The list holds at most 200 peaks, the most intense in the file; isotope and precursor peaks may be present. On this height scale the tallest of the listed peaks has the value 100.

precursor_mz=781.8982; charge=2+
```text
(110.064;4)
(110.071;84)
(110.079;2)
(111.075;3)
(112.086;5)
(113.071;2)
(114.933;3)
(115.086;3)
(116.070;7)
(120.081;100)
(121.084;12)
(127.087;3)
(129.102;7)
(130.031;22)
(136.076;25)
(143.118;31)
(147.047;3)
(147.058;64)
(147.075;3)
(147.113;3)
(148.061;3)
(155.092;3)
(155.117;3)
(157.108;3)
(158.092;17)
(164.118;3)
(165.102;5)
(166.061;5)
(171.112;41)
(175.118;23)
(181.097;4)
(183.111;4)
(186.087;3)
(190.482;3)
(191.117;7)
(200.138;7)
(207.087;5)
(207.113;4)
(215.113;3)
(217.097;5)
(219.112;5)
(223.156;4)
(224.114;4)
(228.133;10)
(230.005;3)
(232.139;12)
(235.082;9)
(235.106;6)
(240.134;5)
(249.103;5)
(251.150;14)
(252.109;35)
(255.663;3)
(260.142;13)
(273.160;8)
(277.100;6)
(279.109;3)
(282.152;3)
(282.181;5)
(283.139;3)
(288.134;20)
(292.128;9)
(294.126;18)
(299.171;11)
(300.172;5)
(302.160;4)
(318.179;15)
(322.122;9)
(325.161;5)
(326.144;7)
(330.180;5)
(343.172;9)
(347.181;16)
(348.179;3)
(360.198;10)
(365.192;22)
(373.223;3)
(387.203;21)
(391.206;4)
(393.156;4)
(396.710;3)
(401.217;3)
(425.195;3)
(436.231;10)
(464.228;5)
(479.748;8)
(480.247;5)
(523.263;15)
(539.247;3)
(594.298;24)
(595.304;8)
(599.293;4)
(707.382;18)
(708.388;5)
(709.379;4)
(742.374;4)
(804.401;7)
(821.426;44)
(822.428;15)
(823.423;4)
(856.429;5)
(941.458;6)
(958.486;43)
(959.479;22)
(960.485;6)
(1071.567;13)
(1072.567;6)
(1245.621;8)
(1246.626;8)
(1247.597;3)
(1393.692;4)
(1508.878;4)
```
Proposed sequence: VAFC(pam)IHNIAYQGR [fairly confident, 85%]
Calculated monoisotopic mass: 1561.7824 Da | Mass error: -0.3 ppm | Matched intensity: 68% | Residues the ladder does not order: V1-A2
Matched peaks:
  110.071 imm. H
  111.075 imm. H M+1
  112.086 imm. R-NH3
  120.081 imm. F
  121.084 imm. F M+1
  136.076 imm. Y
  143.118 a2
  157.108 y1-H2O
  158.092 y1-NH3
  171.112 b2
  175.118 y1
  186.087 int(QG)
  191.117 int(AF-CO)
  200.138 int(NI-CO)
  207.113 int(AY-CO)
  215.113 y2-NH3
  219.112 int(AF)
  223.156 int(IH-CO)
  224.114 int(HN-CO)
  228.133 int(NI)
  232.139 y2
  235.106 int(AY)
  251.150 int(IH)
  252.109 int(HN)
  292.128 int(YQ)
  294.126 int(FC(pam)-CO)
  299.171 int(NIA)
  300.172 int(NIA) M+1
  318.179 b3
  322.122 int(FC(pam))
  343.172 y3-NH3
  360.198 y3
  365.192 int(IHN)
  393.156 int(AFC(pam))
  425.195 int(C(pam)IH)
  436.231 int(HNIA)
  479.748 y8++
  480.247 y8++ M+1
  523.263 y4
  594.298 y5
  595.304 y5 M+1
  707.382 y6
  708.388 y6 M+1
  742.374 b6
  804.401 y7-NH3
  821.426 y7
  822.428 y7 M+1
  941.458 y8-NH3
  958.486 y8
  1071.567 y9
  1072.567 y9 M+1
  1245.621 y10
  1246.626 y10 M+1

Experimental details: Digestion was done with trypsin. Fragmentation by HCD.